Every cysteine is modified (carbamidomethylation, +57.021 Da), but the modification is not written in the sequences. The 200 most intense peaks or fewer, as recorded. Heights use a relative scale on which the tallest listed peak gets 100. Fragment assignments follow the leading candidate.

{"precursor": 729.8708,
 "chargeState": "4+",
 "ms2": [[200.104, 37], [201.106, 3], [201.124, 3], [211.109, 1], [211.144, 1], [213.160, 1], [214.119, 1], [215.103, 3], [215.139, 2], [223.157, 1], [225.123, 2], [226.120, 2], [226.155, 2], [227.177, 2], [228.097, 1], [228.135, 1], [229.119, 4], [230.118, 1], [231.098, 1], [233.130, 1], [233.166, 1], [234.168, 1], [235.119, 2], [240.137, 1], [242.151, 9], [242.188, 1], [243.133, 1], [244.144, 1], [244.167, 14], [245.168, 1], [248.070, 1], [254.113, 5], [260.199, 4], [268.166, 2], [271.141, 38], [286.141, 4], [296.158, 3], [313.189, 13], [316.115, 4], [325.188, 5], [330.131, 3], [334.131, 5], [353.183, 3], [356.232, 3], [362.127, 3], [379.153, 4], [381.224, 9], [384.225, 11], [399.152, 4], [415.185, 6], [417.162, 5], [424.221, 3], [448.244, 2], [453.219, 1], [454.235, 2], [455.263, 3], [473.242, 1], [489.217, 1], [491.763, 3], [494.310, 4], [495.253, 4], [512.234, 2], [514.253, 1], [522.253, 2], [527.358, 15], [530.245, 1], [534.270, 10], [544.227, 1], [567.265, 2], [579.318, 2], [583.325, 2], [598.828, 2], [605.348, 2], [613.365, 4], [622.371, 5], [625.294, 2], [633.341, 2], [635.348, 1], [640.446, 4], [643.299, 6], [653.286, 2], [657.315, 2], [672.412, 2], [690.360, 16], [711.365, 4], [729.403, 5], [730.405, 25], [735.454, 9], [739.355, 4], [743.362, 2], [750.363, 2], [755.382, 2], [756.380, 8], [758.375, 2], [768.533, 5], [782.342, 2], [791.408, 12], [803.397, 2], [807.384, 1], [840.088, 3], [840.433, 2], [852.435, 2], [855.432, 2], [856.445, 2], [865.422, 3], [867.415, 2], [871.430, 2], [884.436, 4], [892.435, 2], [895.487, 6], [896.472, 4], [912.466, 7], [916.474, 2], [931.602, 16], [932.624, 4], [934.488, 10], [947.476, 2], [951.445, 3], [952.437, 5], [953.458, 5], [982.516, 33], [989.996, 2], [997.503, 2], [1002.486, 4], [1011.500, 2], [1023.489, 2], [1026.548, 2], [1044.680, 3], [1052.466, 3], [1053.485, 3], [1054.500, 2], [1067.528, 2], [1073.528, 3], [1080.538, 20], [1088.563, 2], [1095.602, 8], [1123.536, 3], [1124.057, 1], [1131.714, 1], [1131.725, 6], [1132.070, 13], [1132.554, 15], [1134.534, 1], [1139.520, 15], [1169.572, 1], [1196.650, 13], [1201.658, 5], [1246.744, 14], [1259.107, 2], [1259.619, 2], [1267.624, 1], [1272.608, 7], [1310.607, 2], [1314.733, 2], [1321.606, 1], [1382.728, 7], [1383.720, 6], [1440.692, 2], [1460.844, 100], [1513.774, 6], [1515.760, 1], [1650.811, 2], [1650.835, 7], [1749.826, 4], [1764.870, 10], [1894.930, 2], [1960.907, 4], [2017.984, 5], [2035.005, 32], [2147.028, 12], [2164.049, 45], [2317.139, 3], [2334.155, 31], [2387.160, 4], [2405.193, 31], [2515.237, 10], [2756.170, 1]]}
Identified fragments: 244.167 y2 | 381.224 y3 | 494.310 y4 | 622.371 y5 | 735.454 y6 | 895.487 y7 | 448.244 y7^2+ | 982.516 y8 | 491.763 y8^2+ | 1095.602 y9 | 1196.650 y10 | 598.828 y10^2+ | 1382.728 y11 | 1513.774 y12 | 1650.835 y13 | 1764.870 y14 | 2035.005 y17 | 2164.049 y18 | 1132.070 y19^2+ | 2334.155 y20 | 2405.193 y21 | 200.104 b2 | 271.141 b3 | 384.225 b4 | 583.325 b6 | 1011.500 b19^2+ | 226.155 y2-H2O | 605.348 y5-NH3 | 2017.984 y17-NH3 | 2147.028 y18-NH3 | 1073.528 y18-H2O^2+ | 2317.139 y20-NH3 | 2515.237 y22-H2O | 254.113 b3-NH3 | 495.253 b5-NH3 | 1002.486 b19-H2O^2+ | 356.232 a4 | 201.124 internal IS | 211.109 internal VE-H2O | 214.119 internal NV | 215.139 internal TI | 229.119 internal VE | 235.119 internal HP | 242.151 internal LQ | 248.070 internal SC | 286.141 internal VEG | 313.189 internal QAL | 489.217 internal SCLQ | 201.106 b2 M+1 | 245.168 y2 M+1 | 1383.720 y11 M+1
Plausible peptides:
- AQALQAAVEGNVNHMWTISCLQLHPK (prob. 0.99)
PTMs: only the fixed ones; Elemental formula: C127H202N38O37S2; Monoisotopic mass: 2915.4535 Da; Intensity explained: 46%; Bonds covered: 21 of 25; From protein: Glucosamine-6-phosphate deaminase (nagB, A0A7H8UJ96); Position in protein: 209-234; Taxon: Enterobacter cloacae; Precursor neutral mass: 2915.454 Da; Order taken from the database: A1-Q2, G10-V12, P25-K26

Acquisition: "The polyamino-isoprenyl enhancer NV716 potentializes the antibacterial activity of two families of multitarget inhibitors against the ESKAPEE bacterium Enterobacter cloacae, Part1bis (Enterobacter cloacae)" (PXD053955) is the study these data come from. The sample material stems from Enterobacter cloacae. Sample conditions: strain: ATCC 23355; material: cell lysate; extract: streptavidin enrichment of click-labelled proteins. Peptides were generated by digestion with trypsin. Measurements were performed with Q Exactive Plus as the instrument. The software merged each recognised isotope cluster into one peak at charge 1.